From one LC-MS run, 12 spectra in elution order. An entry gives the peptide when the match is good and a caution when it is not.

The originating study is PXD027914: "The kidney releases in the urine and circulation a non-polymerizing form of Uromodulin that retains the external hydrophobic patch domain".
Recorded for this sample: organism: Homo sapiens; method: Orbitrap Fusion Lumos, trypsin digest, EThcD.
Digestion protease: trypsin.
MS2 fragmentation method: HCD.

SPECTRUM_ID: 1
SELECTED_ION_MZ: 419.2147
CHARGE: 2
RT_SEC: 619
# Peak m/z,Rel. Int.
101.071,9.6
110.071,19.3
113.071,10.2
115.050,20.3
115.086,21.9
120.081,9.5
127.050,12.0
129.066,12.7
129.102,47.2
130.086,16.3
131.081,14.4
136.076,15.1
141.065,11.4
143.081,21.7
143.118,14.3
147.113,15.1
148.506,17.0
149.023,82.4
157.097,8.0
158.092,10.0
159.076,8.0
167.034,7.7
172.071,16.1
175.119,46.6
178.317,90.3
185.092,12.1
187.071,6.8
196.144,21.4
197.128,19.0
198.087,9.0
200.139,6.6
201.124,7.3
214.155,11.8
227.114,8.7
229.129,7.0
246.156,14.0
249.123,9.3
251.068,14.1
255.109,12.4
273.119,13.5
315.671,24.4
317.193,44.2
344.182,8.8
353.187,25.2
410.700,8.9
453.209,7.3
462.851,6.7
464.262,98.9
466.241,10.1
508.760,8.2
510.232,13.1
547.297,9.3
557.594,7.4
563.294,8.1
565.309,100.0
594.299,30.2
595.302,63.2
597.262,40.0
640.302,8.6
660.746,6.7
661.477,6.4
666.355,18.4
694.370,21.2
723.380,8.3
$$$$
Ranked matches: unassigned

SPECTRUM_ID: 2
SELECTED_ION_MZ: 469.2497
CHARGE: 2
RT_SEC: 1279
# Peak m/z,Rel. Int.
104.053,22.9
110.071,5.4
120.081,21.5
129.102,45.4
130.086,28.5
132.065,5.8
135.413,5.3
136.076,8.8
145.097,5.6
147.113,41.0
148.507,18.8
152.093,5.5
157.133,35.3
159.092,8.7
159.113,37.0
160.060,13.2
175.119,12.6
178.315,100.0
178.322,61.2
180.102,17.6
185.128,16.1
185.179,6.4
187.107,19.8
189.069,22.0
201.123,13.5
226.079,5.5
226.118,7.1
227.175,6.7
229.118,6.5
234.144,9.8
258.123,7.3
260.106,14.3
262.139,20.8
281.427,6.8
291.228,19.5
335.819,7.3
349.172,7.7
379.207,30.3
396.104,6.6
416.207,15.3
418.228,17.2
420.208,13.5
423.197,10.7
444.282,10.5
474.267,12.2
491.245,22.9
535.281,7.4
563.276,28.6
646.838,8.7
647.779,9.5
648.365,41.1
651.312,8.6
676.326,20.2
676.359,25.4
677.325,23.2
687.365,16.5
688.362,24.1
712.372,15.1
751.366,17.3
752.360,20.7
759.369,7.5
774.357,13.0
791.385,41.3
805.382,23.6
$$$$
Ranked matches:
1. RMQFLDK, probability 0.60
2. other, probability 0.40
Peaks accounted for: imm(M) = 104.053 | imm(F) = 120.081 | y1-H2O = 129.102 | y1-NH3 = 130.086 | y1 = 147.113 | y2 = 262.139 | b3 = 416.207 | a4 = 535.281 | b4 = 563.276 | a5 = 648.365 | b5 = 676.359 | b6-NH3 = 774.357 | b6 = 791.385
Likely also present: MGAWAADSK/2 at m/z 468.72, with b2 = 189.069 | y2 = 234.144 | b3 = 260.106 | y3 = 349.172 | y4 = 420.208 | y5 = 491.245 | y6 = 677.325 | y8 = 805.382

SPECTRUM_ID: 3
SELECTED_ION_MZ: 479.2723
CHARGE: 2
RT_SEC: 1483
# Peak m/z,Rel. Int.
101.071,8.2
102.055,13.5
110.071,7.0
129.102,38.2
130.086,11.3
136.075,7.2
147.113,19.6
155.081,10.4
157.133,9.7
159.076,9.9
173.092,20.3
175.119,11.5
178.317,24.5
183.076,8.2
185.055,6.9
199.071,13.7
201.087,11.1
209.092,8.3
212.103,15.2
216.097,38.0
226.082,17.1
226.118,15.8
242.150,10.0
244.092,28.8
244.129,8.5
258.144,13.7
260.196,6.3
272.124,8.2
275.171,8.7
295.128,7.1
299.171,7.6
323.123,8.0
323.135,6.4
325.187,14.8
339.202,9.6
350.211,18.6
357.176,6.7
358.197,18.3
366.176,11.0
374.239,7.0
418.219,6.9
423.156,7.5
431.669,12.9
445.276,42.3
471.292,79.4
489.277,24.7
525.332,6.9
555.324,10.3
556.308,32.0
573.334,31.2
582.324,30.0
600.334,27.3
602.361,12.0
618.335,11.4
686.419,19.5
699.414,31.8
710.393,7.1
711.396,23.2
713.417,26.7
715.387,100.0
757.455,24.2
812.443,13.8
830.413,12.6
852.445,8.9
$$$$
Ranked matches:
1. EAALQGLQK, probability 0.98
Explained intensity: 29%
Bond coverage: 6 of 8
Peaks accounted for: imm(Q) = 101.071 | a1 = 102.055 | y1-H2O = 129.102 | y1-NH3 = 130.086 | y1 = 147.113 | a2 = 173.092 | b2-H2O = 183.076 | b2 = 201.087 | a3 = 244.129 | y2-NH3 = 258.144 | b3 = 272.124 | y2 = 275.171 | int. LQG = 299.171 | y4 = 445.276 | y5-NH3 = 556.308 | y5 = 573.334 | y6 = 686.419 | y7 = 757.455

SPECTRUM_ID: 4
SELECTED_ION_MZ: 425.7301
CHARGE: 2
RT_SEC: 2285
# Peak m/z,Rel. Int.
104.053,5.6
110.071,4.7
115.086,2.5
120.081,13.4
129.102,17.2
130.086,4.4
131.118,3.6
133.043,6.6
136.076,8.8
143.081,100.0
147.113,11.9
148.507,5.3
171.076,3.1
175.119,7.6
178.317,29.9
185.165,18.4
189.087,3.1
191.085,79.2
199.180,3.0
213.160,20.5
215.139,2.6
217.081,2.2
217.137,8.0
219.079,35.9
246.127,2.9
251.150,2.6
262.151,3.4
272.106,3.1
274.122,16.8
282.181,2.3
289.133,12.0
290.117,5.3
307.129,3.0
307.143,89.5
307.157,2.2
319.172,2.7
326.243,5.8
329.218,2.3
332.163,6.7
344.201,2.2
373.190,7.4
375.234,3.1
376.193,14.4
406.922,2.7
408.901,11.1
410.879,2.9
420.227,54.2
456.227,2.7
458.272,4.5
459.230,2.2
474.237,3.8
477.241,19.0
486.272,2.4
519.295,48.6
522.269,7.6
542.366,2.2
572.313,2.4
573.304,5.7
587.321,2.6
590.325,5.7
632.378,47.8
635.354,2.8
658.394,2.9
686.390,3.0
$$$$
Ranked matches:
1. SMIVIC[+57.0215]K, probability 0.70
2. SMIVLC[+57.0215]K, probability 0.10
3. other, probability 0.20
Peaks accounted for (first sequence): imm(M) = 104.053 | y1-H2O = 129.102 | y1-NH3 = 130.086 | imm(C(cam)) = 133.043 | y1 = 147.113 | int. IV-CO = 185.165 | a2 = 191.085 | int. IV = 213.160 | b2 = 219.079 | int. IC[+57.0215]-CO = 246.127 | int. IC[+57.0215] = 274.122 | y2-H2O = 289.133 | y2-NH3 = 290.117 | y2 = 307.143 | int. IVI = 326.243 | b3 = 332.163 | int. MIV = 344.201 | int. VIC[+57.0215] = 373.190 | y3 = 420.227 | int. IVIC[+57.0215] = 486.272 | y4 = 519.295 | y5 = 632.378
Likely also present: MDKVVIITGGSR/3 at m/z 425.91, with y1 = 175.119 | y2 = 262.151 | y3 = 319.172 | y4 = 376.193 | b4 = 474.237 | y5 = 477.241 | b5 = 573.304 | y6 = 590.325 | b6 = 686.390

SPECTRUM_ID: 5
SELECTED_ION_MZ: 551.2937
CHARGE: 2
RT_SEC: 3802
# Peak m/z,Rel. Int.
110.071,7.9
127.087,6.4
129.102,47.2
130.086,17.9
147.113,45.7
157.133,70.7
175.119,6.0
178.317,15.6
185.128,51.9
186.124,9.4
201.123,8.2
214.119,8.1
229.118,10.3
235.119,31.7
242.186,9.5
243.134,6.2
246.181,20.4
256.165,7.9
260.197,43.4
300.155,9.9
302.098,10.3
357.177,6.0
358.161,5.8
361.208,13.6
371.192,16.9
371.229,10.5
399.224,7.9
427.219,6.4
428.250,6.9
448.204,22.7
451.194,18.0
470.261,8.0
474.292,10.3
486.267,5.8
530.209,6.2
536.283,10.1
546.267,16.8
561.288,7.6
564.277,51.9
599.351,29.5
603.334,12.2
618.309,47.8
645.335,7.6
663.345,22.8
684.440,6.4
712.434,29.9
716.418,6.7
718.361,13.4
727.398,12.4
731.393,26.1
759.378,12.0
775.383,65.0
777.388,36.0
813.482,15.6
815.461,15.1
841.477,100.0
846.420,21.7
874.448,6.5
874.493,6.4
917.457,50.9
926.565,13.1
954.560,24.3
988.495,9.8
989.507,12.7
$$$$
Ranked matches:
1. IAAQDLDLDK, probability 0.90
2. IAAQDLDDLK, probability 0.05
Explained intensity: 28%
Bond coverage: 6 of 9
Peaks accounted for (first sequence): y1-H2O = 129.102 | y1-NH3 = 130.086 | y1 = 147.113 | a2 = 157.133 | b2 = 185.128 | b3 = 256.165 | int. QDL = 357.177 | y5 = 603.334 | y6 = 718.361 | y7 = 846.420 | y8 = 917.457 | y9 = 988.495
Likely also present: HPSEIVNVGDEIDVK/3 at m/z 550.95, with b2 = 235.119 | y2 = 246.181 | y3 = 361.208 | b4 = 451.194 | y4 = 474.292 | b5 = 564.277 | b6 = 663.345 | y7 = 775.383 | b7 = 777.388 | y8 = 874.448

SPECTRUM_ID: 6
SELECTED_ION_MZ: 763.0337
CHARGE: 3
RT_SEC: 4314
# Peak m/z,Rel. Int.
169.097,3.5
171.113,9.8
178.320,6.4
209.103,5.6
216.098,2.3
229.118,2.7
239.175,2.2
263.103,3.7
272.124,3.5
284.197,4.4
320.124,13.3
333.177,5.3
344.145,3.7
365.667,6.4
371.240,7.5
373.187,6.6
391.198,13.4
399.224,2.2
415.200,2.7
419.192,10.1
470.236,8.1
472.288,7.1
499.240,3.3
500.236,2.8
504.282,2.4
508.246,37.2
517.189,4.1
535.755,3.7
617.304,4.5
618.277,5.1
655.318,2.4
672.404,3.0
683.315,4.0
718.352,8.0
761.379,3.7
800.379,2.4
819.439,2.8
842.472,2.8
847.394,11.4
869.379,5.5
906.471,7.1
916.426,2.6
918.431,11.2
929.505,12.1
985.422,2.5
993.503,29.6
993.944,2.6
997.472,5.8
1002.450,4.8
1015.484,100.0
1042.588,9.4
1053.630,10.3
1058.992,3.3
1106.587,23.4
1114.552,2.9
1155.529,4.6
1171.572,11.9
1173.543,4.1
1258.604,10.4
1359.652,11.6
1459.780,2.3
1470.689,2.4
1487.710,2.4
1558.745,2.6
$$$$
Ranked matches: unknown
Several fragments fit a peptide of similar m/z: FDGVISSM[+15.9949]TVTPVR/2 at m/z 762.89, with b2 = 263.103 | b3 = 320.124 | y3 = 371.240 | b4 = 419.192 | y4 = 472.288 | y6 = 672.404 | y7 = 819.439 | y8 = 906.471 | y9 = 993.503 | y10 = 1106.587

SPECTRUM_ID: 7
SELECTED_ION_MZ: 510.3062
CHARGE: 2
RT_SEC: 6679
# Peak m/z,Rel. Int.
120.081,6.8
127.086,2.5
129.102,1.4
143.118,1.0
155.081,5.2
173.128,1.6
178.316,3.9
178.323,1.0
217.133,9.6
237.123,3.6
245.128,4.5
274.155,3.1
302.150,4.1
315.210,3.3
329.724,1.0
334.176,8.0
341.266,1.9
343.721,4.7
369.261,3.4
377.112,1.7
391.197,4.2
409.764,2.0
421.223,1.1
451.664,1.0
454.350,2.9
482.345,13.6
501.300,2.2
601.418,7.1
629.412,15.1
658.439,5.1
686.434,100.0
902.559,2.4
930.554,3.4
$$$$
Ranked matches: no confident match

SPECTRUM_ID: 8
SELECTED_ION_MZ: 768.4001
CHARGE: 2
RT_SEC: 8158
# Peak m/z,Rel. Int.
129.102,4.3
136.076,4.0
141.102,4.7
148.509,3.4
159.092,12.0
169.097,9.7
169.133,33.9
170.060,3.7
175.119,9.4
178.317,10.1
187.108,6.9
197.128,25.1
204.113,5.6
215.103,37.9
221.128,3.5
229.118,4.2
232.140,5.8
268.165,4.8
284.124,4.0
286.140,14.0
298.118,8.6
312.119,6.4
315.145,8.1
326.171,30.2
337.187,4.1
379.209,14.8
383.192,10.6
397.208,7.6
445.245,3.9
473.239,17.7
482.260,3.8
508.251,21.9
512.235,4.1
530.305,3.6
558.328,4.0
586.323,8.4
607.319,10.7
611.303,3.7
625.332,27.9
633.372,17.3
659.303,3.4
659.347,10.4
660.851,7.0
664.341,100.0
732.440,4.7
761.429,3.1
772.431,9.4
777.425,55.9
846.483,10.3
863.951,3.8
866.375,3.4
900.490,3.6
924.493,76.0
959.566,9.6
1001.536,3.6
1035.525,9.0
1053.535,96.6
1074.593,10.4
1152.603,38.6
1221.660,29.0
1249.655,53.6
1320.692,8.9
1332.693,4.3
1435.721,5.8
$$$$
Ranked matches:
1. VDAPVEFLGVEFGR isolated at M+1, probability 0.90
Explained intensity: 78%
Bond coverage: 13 of 13
Peaks accounted for: int. AP-CO = 141.102 | int. AP = 169.097 | int. PV-CO = 169.133 | y1 = 175.119 | a2 = 187.108 | int. PV = 197.128 | b2 = 215.103 | int. VE = 229.118 | y2 = 232.140 | int. APV = 268.165 | int. DAP = 284.124 | b3 = 286.140 | int. PVE = 326.171 | y3 = 379.209 | b4 = 383.192 | int. APVE = 397.208 | int. PVEF = 473.239 | b5 = 482.260 | y4 = 508.251 | int. PVEFL = 586.323 | y5 = 607.319 | b6 = 611.303 | y11(2+) = 625.332 | y12(2+) = 660.851 | y6 = 664.341 | y7 = 777.425 | y8 = 924.493 | y9-H2O = 1035.525 | y9 = 1053.535 | y10 = 1152.603 | y11 = 1249.655 | y12 = 1320.692 | y13 = 1435.721

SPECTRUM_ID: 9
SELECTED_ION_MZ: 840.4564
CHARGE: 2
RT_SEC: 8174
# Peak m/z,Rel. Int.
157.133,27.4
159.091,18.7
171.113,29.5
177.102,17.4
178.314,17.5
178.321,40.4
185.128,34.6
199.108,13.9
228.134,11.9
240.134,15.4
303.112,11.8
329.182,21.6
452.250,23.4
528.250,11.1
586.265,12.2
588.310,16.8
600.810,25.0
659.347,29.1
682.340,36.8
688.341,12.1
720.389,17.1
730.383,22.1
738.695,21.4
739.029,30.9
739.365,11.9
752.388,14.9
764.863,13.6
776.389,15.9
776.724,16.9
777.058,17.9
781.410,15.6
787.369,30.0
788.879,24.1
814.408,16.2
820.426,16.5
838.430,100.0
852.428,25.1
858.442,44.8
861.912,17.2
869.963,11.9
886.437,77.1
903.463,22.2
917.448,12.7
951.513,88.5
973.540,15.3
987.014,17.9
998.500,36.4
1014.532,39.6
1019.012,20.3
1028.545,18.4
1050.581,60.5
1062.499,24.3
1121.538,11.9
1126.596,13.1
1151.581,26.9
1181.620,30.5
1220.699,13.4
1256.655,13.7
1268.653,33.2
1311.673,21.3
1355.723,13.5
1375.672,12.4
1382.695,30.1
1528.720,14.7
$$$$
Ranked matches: unidentified

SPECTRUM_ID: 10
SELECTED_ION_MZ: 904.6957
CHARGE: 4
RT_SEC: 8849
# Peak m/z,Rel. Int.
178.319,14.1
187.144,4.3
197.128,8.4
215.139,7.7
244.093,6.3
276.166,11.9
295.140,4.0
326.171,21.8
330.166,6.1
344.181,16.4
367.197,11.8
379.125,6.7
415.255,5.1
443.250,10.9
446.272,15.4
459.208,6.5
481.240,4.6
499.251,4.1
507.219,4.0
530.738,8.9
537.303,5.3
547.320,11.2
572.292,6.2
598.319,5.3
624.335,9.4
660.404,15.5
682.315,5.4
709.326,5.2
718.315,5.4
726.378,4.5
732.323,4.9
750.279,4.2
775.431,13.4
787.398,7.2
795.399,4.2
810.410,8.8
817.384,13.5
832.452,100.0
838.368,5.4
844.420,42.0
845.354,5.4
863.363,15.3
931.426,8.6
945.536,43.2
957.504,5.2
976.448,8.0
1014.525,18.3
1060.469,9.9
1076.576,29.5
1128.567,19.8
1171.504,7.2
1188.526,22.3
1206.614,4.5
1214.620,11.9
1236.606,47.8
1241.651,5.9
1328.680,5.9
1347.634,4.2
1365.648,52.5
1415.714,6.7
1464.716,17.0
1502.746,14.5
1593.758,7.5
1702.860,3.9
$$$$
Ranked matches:
1. SNNLDQLTDWLKDHKITEVEC[+57.0215]MIGDLTGITR, probability 0.90
Explained intensity: 56%
Bond coverage: 12 of 30
Peaks accounted for: int. LT-CO = 187.144 | int. LT-H2O = 197.128 | int. LT = 215.139 | int. DQ = 244.093 | y2 = 276.166 | int. ITE-H2O = 326.171 | int. LTD = 330.166 | int. ITE = 344.181 | int. ITEV = 443.250 | y4 = 446.272 | int. TEVE = 459.208 | y5 = 547.320 | y6 = 660.404 | y7 = 775.431 | y8 = 832.452 | y9 = 945.536 | y10 = 1076.576 | y21-NH3(2+) = 1206.614 | y11 = 1236.606 | y12-H2O = 1347.634 | y12 = 1365.648 | y13 = 1464.716 | y14 = 1593.758

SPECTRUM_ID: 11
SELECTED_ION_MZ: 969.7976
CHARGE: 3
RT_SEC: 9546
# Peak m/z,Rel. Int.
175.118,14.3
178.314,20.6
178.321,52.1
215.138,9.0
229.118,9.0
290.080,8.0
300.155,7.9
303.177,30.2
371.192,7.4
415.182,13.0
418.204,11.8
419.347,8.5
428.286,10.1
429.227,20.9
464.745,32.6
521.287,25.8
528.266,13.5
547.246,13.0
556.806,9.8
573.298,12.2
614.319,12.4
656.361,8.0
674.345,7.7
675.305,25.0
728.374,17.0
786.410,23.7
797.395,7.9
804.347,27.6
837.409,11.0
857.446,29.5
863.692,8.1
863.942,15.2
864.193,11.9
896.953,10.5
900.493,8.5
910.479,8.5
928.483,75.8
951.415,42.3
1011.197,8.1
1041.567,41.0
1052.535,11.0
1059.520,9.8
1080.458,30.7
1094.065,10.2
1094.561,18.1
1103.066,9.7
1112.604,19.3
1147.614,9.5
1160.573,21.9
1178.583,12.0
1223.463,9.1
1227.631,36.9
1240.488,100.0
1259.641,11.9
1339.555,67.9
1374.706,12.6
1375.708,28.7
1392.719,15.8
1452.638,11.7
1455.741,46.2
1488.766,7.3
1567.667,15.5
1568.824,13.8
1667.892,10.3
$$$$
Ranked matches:
1. RTAQDTIAALADLDIVC[+57.0215]EFEQEDGAR, probability 0.99
Explained intensity: 70%
Bond coverage: 18 of 25
Peaks accounted for: y1 = 175.118 | int. TI = 215.138 | int. DL = 229.118 | int. C[+57.0215]E = 290.080 | int. LAD = 300.155 | y3 = 303.177 | int. ALAD = 371.192 | int. ADLD = 415.182 | y4 = 418.204 | b8(2+) = 429.227 | b9(2+) = 464.745 | b10(2+) = 521.287 | y5 = 547.246 | b11(2+) = 556.806 | b12(2+) = 614.319 | y6 = 675.305 | b14(2+) = 728.374 | b7 = 786.410 | y7 = 804.347 | b8 = 857.446 | a9 = 900.493 | b9-H2O = 910.479 | b9 = 928.483 | y8 = 951.415 | b10 = 1041.567 | y9 = 1080.458 | b11 = 1112.604 | y10-NH3 = 1223.463 | b12 = 1227.631 | y10 = 1240.488 | y11 = 1339.555 | y12 = 1452.638 | b14 = 1455.741 | y13 = 1567.667 | b15 = 1568.824 | b16 = 1667.892

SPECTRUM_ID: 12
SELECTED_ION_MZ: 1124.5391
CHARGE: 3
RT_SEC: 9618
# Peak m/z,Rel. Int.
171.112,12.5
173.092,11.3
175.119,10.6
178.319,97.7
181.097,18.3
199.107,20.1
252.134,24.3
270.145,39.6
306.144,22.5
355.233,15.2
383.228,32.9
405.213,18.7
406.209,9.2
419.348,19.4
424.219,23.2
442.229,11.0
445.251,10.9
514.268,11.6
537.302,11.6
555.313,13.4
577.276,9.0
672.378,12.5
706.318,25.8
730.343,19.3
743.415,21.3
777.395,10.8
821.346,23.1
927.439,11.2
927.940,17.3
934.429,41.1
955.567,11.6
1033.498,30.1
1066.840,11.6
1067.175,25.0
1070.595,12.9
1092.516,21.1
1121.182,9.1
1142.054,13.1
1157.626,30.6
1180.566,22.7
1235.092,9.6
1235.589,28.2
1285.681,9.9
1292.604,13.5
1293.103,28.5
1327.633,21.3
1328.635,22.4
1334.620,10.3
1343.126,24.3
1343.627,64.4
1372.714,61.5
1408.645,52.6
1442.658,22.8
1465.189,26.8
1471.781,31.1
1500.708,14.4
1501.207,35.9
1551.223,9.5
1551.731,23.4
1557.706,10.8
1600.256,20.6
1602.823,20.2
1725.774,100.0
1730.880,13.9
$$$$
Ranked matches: unknown